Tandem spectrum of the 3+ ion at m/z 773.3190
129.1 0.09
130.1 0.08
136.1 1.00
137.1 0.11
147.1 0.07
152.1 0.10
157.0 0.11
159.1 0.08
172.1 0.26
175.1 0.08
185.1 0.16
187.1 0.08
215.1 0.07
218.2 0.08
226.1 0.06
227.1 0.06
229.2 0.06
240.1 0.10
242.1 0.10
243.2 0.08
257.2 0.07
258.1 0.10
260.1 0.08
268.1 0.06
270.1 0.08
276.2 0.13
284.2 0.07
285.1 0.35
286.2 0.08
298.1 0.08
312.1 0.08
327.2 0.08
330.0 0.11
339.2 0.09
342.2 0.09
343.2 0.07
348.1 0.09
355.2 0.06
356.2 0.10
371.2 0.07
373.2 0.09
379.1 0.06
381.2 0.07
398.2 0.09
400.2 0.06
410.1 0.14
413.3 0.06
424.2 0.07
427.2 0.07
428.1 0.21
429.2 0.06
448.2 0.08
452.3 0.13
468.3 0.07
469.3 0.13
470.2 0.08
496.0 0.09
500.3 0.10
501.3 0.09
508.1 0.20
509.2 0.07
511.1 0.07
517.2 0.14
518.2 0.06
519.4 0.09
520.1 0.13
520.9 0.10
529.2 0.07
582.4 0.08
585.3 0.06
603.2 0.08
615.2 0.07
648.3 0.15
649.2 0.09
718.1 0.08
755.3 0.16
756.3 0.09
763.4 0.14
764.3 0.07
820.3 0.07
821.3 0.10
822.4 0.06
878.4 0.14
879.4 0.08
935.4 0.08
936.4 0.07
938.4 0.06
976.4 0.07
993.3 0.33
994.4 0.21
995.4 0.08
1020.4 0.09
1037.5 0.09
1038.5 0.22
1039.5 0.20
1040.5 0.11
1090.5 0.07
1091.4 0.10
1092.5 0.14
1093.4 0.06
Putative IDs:
1. NGILAIEGTGSDVDDDMS[+79.9663]GDEK (confidence 99%)
PTMs: phosphorylation on S18
Elemental formula: C89H145N24O44PS
Calculated monoisotopic mass: 2316.9305 Da
Mass error: +2.0 ppm
Matched intensity: 36%
Cleavages seen: 11 of 21
Protein match: Ubiquitin carboxyl-terminal hydrolase 9X (Usp9x, P70398)
Location: 1583-1604
Neutral mass: 2316.935 Da
Residues the ladder does not order: N1-G2, E7-V13, D15-M17, G19-D20
Peak identities: y1 (147.1); y2 (276.2); y4 (448.2); y5 (615.2); y8 (976.4); y9 (1091.4); b2 (172.1); b3 (285.1); b4 (398.2); b5 (469.3); b6 (582.4); y1-H2O (129.1); y2-H2O (258.1); y3-H2O (373.2); y5-H3PO4 (517.2); y6-H3PO4 (648.3); y7-H3PO4 (763.4); y8-H3PO4 (878.4); y9-H3PO4 (993.3); y10-H3PO4 (1092.5); y15-H3PO4++ (755.3); b3-NH3 (268.1); b4-NH3 (381.2); b5-NH3 (452.3); b21-H3PO4++ (1037.5); a3 (257.2); y5-H3PO4 M+1 (518.2); y6-H3PO4 M+1 (649.2); y7-H3PO4 M+1 (764.3); y8-H3PO4 M+1 (879.4); y9-H3PO4 M+1 (994.4); y10-H3PO4 M+1 (1093.4)

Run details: Species: Mus musculus. The spectra were recorded on Orbitrap Fusion Lumos. MS2 resolution: low (0.5 m/z tolerance).